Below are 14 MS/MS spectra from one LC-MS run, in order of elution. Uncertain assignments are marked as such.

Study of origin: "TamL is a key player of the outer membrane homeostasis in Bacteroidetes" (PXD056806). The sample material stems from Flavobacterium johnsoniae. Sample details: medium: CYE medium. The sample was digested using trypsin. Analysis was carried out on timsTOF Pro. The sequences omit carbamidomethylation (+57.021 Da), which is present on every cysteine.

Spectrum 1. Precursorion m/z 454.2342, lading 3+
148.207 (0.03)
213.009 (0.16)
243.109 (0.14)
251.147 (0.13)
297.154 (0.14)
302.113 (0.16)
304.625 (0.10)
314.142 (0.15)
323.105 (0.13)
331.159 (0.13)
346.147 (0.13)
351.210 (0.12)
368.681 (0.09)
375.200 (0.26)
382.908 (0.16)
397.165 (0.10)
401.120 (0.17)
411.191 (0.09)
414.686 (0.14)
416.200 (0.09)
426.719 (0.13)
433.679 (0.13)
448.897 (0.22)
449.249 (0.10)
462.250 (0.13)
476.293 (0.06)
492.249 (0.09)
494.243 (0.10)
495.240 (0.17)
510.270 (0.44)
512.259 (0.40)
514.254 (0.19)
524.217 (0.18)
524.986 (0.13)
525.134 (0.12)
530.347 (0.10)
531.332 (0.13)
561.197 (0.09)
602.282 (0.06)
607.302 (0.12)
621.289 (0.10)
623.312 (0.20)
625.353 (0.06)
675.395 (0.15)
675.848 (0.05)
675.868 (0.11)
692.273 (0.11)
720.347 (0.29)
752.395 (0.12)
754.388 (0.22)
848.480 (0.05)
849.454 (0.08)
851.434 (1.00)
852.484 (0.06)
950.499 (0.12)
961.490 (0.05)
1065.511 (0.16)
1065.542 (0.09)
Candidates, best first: {"PAQNVPEIHEAR": 0.99}
Formula: C58H93N19O19 | Calculated monoisotopic mass: 1359.6895 Da | Precursor mass error: -6.4 ppm | Intensity explained: 39% | Bond coverage: 7 of 11 | Source protein: Protein translocase subunit SecA (secA, A0A1M5JL05) | Taxon: Flavobacterium johnsoniae | Measured neutral mass: 1359.681 Da
Peaks accounted for:
y(3)	375.200
y(4)	512.259
y(5)	625.353
y(6)	754.388
y(7)	851.434
y(8)	950.499
b(3)	297.154
b(4)	411.191
b(5)	510.270
b(8)	849.454
y(4)-H2O	494.243
y(4)-NH3	495.240
y(11)-H2O++	623.312
b(5)-H2O	492.249

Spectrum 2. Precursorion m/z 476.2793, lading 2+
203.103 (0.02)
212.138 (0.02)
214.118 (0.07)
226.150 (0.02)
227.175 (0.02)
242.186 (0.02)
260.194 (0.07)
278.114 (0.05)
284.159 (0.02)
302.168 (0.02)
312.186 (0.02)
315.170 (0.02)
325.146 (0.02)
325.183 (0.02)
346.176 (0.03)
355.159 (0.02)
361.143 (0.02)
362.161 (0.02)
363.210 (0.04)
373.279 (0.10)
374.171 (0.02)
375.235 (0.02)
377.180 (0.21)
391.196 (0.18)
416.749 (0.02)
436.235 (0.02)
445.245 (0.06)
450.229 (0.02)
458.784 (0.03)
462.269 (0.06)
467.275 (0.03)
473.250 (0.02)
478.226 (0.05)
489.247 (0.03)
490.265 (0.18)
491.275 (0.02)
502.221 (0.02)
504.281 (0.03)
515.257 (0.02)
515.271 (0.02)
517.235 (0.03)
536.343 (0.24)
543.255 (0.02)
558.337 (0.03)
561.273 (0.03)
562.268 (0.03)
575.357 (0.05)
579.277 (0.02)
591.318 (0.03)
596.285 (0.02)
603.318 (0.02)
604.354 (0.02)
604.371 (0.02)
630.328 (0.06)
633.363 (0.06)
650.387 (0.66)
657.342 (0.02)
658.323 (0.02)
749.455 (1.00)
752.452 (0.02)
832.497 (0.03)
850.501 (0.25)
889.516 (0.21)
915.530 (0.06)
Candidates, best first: {"TTVNYILK": 0.99}
Formula: C44H74N10O13 | Calculated monoisotopic mass: 950.5437 Da | Precursor mass error: +0.4 ppm | Intensity explained: 74% | Bond coverage: 6 of 7 | Source protein: Transporter (SAMN05444388_102590, A0A1M5JLB0) | Taxon: Flavobacterium johnsoniae | Measured neutral mass: 950.544 Da
Peaks accounted for:
y(2)	260.194
y(3)	373.279
y(4)	536.343
y(5)	650.387
y(6)	749.455
y(6)++	375.235
y(7)	850.501
b(2)	203.103
b(3)	302.168
b(5)	579.277
y(2)-H2O	242.186
y(5)-NH3	633.363
y(7)-H2O	832.497
y(7)-H2O++	416.749
b(3)-H2O	284.159
b(5)-H2O	561.273
precursor-H2O++	467.275
int. VN	214.118
int. IL	227.175
int. NY	278.114
int. VNY	377.180
int. NYI	391.196
int. TVNY	478.226
int. VNYI	490.265
int. NYIL	504.281

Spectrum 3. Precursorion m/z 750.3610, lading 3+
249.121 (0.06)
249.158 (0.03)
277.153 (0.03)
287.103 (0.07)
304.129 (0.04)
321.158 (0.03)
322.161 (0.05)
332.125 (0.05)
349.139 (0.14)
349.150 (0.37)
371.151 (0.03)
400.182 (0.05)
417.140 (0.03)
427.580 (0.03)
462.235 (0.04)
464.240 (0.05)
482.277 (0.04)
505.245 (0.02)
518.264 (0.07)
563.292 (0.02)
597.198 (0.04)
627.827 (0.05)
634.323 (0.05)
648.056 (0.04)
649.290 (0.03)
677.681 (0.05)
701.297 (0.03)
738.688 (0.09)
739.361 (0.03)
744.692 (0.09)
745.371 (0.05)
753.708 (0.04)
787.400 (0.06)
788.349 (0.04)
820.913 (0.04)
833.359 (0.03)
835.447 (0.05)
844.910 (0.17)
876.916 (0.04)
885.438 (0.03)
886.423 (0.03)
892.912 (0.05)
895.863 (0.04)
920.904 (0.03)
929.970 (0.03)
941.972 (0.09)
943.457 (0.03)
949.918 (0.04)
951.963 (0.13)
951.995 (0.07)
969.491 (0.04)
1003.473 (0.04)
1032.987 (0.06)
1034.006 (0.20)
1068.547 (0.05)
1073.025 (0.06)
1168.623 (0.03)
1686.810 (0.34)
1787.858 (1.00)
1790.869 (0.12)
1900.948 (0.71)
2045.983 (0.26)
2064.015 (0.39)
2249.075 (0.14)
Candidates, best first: {"NAYITNGNFSVVDEN[+0.9840]KHTPK": 0.30, "NAYITN[+0.9840]GNFSVVDENKHTPK": 0.15}
Measured neutral mass: 2248.061 Da
Peaks accounted for, assuming the first:
y(4)	482.277
y(9)	1068.547
y(11)++	627.827
y(15)	1686.810
y(16)	1787.858
y(17)	1900.948
y(17)+++	634.323
y(18)	2064.015
b(3)	349.150
b(4)	462.235
b(5)	563.292
b(18)++	1003.473
y(16)-H2O++	885.438
y(17)-H2O++	941.972
y(18)-H2O	2045.983
b(3)-NH3	332.125
a(3)	321.158
precursor-NH3+++	744.692

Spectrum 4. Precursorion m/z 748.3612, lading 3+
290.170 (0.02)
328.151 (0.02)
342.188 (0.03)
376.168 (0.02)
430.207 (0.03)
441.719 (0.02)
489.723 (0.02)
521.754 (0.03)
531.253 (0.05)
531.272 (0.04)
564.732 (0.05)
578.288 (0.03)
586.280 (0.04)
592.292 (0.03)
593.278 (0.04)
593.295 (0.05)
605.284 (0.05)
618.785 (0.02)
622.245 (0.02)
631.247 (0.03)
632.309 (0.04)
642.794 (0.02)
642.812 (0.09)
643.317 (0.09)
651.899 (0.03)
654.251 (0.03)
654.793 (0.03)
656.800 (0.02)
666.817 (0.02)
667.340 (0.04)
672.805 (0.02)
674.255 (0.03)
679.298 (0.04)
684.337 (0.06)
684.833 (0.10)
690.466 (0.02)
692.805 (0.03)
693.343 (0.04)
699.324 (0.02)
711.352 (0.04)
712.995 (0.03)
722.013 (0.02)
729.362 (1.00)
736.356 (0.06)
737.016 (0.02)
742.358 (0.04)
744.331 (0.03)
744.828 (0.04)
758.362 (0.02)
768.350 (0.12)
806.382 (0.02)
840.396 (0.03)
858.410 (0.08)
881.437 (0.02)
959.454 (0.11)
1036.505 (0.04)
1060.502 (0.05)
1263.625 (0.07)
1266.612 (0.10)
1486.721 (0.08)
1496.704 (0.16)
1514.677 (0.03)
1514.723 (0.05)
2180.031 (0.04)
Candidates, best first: {"GLIVHQGTDDFTTQ[+0.9840]PTGNAGGR": 0.90}
Formula: C94H147N29O35 | Calculated monoisotopic mass: 2242.0614 Da | Precursor mass error: +0.1 ppm | Intensity explained: 64% | Bond coverage: 7 of 21 | Measured neutral mass: 2242.062 Da
Peaks accounted for:
y(6)	531.272
y(7)	632.309
y(8)	729.362
y(9)	858.410
y(10)	959.454
y(11)	1060.502
b(10)	1036.505
b(11)++	592.292
b(12)++	642.812
b(13)++	693.343
b(14)	1514.723
b(15)++	806.382
y(4)-H2O	342.188
y(8)-H2O	711.352
y(9)-H2O	840.396
y(11)-H2O++	521.754
b(12)-H2O	1266.612
b(13)-H2O++	684.337
b(13)-NH3++	684.833
b(14)-H2O	1496.704
a(14)	1486.721
precursor-H2O+++	742.358
int. TQ[+0.9840]P	328.151
b(12)++ iso1	643.317

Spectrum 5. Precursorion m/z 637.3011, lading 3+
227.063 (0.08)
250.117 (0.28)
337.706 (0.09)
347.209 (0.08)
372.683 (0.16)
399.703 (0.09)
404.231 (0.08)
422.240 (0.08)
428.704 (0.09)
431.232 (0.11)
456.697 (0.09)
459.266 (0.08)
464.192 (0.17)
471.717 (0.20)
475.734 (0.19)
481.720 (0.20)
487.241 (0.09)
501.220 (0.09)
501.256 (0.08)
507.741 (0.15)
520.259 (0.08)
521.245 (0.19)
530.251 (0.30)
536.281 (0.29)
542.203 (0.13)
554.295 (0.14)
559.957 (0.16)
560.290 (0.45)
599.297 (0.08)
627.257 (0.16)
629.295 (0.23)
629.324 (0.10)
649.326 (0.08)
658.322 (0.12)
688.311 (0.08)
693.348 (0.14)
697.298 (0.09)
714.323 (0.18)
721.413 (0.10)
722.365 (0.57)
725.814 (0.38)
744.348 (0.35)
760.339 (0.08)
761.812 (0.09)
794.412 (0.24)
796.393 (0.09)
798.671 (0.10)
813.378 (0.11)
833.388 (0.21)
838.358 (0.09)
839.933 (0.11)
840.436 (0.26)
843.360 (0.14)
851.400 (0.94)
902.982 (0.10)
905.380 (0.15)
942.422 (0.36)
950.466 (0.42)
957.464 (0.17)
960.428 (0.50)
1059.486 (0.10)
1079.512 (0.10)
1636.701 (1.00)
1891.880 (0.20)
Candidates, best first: {"SKN[+0.9840]GLQDSEVEWNFQK": 0.90}
Formula: C83H124N22O30 | Calculated monoisotopic mass: 1908.8854 Da | Precursor mass error: -2.0 ppm | Intensity explained: 42% | Bond coverage: 8 of 15 | Measured neutral mass: 1908.881 Da
Peaks accounted for:
y(3)	422.240
y(4)	536.281
y(5)	722.365
y(6)	851.400
y(7)	950.466
y(7)++	475.734
y(8)	1079.512
b(6)	629.324
b(7)	744.348
b(7)++	372.683
b(9)	960.428
b(10)	1059.486
b(10)++	530.251
y(3)-H2O	404.231
y(6)-H2O	833.388
b(8)-H2O	813.378
b(9)-H2O	942.422
b(9)-H2O++	471.717
b(10)-H2O++	521.245

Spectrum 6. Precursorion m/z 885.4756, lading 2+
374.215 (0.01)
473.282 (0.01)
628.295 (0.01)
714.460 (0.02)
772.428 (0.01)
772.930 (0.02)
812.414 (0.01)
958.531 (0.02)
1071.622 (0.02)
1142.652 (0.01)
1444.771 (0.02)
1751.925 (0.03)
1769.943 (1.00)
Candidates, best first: {"PEVSSQALEDLKVQAR": 0.90}
Formula: C75H128N22O27 | Calculated monoisotopic mass: 1768.9319 Da | Precursor mass error: +2.7 ppm | Intensity explained: 96% | Bond coverage: 8 of 15 | Source protein: Thrombospondin type 3 repeat-containing protein (SAMN05444388_109118, A0A1M5S404) | Taxon: Flavobacterium johnsoniae | Measured neutral mass: 1768.937 Da
Peaks accounted for:
y(3)	374.215
y(4)	473.282
y(6)	714.460
y(8)	958.531
y(9)	1071.622
y(10)	1142.652
y(13)	1444.771
y(14)++	772.428
b(6)	628.295
b(8)	812.414
precursor	1769.943

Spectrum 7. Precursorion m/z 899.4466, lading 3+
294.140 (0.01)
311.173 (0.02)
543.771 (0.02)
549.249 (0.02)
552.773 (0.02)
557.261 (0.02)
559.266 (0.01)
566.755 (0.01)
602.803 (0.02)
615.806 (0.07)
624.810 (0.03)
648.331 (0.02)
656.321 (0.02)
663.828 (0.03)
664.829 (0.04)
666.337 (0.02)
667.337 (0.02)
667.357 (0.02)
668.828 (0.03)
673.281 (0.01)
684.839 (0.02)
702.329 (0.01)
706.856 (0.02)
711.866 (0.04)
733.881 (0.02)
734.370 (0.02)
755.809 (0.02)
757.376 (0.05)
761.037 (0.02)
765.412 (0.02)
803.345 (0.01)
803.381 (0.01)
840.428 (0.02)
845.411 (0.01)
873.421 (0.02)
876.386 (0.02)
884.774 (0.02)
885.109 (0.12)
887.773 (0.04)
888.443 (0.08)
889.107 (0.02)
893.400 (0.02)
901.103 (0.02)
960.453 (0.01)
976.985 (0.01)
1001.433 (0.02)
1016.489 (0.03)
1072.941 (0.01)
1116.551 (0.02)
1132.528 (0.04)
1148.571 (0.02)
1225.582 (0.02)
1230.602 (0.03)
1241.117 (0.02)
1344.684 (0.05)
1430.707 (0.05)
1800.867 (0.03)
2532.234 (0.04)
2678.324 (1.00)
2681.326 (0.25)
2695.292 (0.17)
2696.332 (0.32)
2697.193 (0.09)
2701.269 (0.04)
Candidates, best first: {"NTITKTDADGNVIST[-18.0106]TTTDVPTSFSK": 0.15, "NTITKTDADGNVISTT[-18.0106]TTDVPTSFSK": 0.05, "NTITKTDADGNVISTTT[-18.0106]TDVPTSFSK": 0.05, "NTITKTDADGNVISTTTT[-18.0106]DVPTSFSK": 0.05}
Measured neutral mass: 2695.318 Da
Peaks accounted for, assuming the first:
y(6)	666.337
y(7)	765.412
y(14)++	733.881
y(16)++	840.428
y(24)++	1241.117
b(9)	960.453
b(12)	1230.602
b(12)++	615.806
b(14)	1430.707
b(15)++	757.376
y(6)-H2O	648.331
y(12)-H2O++	624.810
y(13)-NH3++	668.828
b(3)-H2O	311.173
b(11)-H2O++	557.261
b(13)-NH3++	663.828
b(14)-H2O++	706.856
b(25)-H2O	2532.234
precursor	2696.332

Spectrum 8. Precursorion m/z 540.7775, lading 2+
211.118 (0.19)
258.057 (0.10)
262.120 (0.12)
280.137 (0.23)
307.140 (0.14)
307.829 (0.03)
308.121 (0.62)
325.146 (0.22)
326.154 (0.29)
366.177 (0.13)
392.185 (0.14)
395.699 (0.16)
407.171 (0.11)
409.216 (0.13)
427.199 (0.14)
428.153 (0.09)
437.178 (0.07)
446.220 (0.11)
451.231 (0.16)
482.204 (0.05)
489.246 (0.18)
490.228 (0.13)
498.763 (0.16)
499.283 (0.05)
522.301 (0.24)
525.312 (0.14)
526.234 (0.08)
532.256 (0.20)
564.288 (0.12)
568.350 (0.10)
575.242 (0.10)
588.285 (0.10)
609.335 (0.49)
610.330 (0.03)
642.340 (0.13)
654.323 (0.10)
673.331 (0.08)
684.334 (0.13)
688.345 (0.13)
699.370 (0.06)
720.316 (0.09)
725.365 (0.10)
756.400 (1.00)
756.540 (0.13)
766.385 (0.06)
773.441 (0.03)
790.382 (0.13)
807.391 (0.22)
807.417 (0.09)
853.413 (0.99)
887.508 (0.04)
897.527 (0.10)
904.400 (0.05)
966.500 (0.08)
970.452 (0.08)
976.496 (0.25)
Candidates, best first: {"NLN[-17.0265]FSIAYR": 0.75}
Measured neutral mass: 1079.540 Da
Peaks accounted for:
y(3)	409.216
y(4)	522.301
y(5)	609.335
y(6)	756.400
y(7)	853.413
y(8)	966.500
b(3)	325.146
y(3)-NH3	392.185
b(3)-H2O	307.140
b(3)-NH3	308.121
b(6)-H2O	654.323
b(7)-H2O	725.365
precursor-NH3++	532.256

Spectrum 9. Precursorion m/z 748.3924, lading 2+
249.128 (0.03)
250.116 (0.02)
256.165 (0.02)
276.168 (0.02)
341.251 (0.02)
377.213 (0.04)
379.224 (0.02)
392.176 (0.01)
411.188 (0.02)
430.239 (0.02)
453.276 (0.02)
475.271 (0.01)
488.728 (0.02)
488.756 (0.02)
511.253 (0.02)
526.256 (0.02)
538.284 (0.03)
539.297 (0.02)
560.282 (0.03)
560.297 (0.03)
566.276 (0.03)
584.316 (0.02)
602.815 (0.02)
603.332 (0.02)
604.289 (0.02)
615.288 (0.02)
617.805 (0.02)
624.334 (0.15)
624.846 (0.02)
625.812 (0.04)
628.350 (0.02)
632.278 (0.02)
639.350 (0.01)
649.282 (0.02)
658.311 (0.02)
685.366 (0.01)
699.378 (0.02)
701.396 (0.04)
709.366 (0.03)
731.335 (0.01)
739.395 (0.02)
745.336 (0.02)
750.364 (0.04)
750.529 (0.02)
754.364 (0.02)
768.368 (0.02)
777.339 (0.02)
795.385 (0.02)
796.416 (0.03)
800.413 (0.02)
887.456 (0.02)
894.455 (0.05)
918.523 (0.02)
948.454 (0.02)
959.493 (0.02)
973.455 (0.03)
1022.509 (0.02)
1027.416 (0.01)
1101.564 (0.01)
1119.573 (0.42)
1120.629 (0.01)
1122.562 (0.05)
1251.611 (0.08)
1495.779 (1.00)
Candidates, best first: {"TFKPQVGEAYEVK": 0.99}
Formula: C69H106N16O21 | Calculated monoisotopic mass: 1494.7718 Da | Precursor mass error: -1.1 ppm | Intensity explained: 66% | Bond coverage: 8 of 12 | Source protein: Polyribonucleotide nucleotidyltransferase (pnp, A5FJZ1) | Taxon: Flavobacterium johnsoniae | Measured neutral mass: 1494.770 Da
Peaks accounted for:
y(4)	538.284
y(7)	795.385
y(8)	894.455
y(9)	1022.509
y(10)	1119.573
y(10)++	560.282
y(11)++	624.334
b(2)	249.128
b(3)	377.213
b(6)	701.396
b(8)	887.456
b(11)++	625.812
y(10)-H2O	1101.564
b(5)-H2O	584.316
precursor-H2O++	739.395
precursor	1495.779
int. PQVGE	511.253

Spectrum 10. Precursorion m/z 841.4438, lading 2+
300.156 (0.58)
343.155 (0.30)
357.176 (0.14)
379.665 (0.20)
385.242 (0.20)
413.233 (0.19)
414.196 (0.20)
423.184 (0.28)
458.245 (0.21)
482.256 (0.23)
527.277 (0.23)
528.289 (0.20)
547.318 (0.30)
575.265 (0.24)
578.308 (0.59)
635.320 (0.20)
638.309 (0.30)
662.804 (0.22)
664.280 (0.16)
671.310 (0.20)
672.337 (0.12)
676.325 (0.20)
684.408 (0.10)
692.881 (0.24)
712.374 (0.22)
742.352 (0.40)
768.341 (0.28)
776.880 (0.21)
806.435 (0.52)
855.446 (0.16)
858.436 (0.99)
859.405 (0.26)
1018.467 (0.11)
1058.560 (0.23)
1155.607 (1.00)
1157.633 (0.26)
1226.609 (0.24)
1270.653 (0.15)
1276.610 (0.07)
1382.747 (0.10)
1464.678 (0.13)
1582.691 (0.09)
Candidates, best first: {"AIDINPSISVVDEPGR": 0.90}
Formula: C72H120N20O26 | Calculated monoisotopic mass: 1680.8683 Da | Precursor mass error: +2.8 ppm | Intensity explained: 44% | Bond coverage: 7 of 15 | Source protein: Carbohydrate family 9 binding domain-like (SAMN05444388_101140, A0A1M5FWE4) | Taxon: Flavobacterium johnsoniae | Measured neutral mass: 1680.873 Da
Peaks accounted for:
y(4)	458.245
y(6)	672.337
y(8)	858.436
y(10)	1058.560
y(11)	1155.607
y(11)++	578.308
y(12)++	635.320
y(13)	1382.747
b(3)	300.156
b(4)	413.233
b(5)	527.277
b(8)-H2O	806.435

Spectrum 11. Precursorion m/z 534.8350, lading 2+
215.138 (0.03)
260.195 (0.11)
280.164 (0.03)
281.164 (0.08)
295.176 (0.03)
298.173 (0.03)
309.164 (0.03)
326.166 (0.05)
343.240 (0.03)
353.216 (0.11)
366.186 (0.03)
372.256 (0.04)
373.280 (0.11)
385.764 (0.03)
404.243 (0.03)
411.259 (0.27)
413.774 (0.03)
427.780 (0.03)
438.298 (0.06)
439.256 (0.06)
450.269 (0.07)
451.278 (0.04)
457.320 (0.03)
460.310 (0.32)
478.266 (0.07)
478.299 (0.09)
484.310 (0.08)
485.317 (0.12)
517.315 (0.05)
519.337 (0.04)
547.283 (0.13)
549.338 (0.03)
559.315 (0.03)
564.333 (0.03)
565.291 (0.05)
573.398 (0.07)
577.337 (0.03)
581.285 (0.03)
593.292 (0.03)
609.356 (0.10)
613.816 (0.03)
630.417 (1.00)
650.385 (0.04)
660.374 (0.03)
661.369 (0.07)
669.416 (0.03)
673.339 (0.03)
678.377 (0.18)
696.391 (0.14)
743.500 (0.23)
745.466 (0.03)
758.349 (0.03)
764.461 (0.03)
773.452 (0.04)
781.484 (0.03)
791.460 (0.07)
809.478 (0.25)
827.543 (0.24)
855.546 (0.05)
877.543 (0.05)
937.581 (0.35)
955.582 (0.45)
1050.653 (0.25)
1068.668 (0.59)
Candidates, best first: {"LET[-18.0106]LGLSIIK": 0.80, "LE[-18.0106]TLGLSIIK": 0.10}
Measured neutral mass: 1067.655 Da
Peaks accounted for, assuming the first:
y(2)	260.195
y(3)	373.280
y(4)	460.310
y(5)	573.398
y(6)	630.417
y(7)	743.500
y(7)++	372.256
y(8)++	413.774
y(9)	955.582
y(9)++	478.299
b(3)	326.166
b(4)	439.256
b(6)	609.356
b(7)	696.391
b(8)	809.478
y(9)-H2O	937.581
b(5)-H2O	478.266
b(7)-H2O	678.377
b(8)-H2O	791.460
a(2)	215.138
a(3)	298.173
a(4)	411.259
a(8)	781.484
precursor	1068.668

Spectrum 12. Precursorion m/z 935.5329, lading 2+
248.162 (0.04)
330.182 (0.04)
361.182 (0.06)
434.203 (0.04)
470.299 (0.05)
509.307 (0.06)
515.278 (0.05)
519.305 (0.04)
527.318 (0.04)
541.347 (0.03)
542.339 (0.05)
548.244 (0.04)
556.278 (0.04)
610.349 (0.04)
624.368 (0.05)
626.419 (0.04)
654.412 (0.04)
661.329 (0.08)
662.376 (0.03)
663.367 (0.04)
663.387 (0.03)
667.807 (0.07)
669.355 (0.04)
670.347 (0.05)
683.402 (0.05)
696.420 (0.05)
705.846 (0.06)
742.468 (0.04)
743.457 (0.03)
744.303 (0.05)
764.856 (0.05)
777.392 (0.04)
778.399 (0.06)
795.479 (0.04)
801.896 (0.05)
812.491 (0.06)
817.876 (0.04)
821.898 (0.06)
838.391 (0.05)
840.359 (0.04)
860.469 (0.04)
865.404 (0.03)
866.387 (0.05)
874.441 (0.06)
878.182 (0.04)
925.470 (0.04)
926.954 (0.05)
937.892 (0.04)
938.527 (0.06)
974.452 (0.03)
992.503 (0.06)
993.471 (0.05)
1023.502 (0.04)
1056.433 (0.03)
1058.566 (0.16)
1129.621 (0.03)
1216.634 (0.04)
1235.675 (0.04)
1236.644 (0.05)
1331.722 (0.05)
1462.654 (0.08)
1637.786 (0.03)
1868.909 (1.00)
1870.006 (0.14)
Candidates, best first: {"IAALTAISAPIAN[+0.9840]AETLTK": 0.35}
Measured neutral mass: 1869.051 Da
Peaks accounted for:
y(2)	248.162
y(6)	662.376
y(7)	777.392
y(10)	1058.566
y(11)	1129.621
y(12)	1216.634
b(5)	470.299
b(7)	654.412
b(9)	812.491

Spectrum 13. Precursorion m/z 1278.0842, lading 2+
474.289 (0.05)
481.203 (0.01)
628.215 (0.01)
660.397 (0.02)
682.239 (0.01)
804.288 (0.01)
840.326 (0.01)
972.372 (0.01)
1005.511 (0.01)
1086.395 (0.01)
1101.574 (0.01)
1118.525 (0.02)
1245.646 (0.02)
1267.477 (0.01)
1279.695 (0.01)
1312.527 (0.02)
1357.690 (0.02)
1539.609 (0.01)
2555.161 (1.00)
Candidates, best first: {"GFDYGNNAMDINPEDIESVN[+0.9840]VLK": 0.55}
Measured neutral mass: 2554.154 Da
Peaks accounted for:
y(4)	474.289
y(6)	660.397
y(12)	1357.690
y(20)++	1118.525
b(12)	1312.527
precursor	2555.161

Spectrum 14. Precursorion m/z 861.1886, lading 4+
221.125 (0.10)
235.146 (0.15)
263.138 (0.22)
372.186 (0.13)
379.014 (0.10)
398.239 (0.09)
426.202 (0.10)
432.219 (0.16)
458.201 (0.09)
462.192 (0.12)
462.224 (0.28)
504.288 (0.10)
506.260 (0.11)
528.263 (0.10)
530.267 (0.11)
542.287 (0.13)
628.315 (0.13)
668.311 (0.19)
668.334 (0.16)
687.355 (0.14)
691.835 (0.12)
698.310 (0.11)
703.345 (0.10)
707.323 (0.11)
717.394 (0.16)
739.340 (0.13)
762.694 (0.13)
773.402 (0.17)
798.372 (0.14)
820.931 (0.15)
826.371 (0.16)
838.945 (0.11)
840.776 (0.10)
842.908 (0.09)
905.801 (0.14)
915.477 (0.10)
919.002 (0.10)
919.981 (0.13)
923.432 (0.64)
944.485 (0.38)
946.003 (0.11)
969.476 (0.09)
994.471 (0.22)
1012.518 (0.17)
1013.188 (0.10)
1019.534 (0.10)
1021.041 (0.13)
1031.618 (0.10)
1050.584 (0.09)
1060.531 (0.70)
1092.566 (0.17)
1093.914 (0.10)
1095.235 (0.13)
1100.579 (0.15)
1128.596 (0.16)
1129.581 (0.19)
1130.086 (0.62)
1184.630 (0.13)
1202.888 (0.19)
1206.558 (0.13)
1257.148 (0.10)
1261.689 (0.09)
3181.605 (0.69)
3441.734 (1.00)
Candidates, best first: {"YVGSGFSVGLQGSVNKIDKYVTFAPSAPGHDSR at M+1": 0.85}
Formula: C154H234N42O48 | Calculated monoisotopic mass: 3439.7161 Da | Intensity explained: 29% | Bond coverage: 8 of 32 | Source protein: Cell envelope biogenesis protein OmpA (BKM63_04650, A0A1J7CPQ2) | Taxon: Flavobacterium johnsoniae | Measured neutral mass: 3440.725 Da (M+1 peak)
Peaks accounted for:
y(6)	668.311
y(7)	739.340
y(8)	826.371
y(9)	923.432
y(9)++	462.224
y(10)	994.471
b(2)	263.138
b(7)	698.310
b(31)+++	1060.531
y(20)-H2O++	1092.566
b(17)-NH3++	838.945
a(2)	235.146
int. QGSV	372.186
int. VGLQ	398.239
int. DKYV	506.260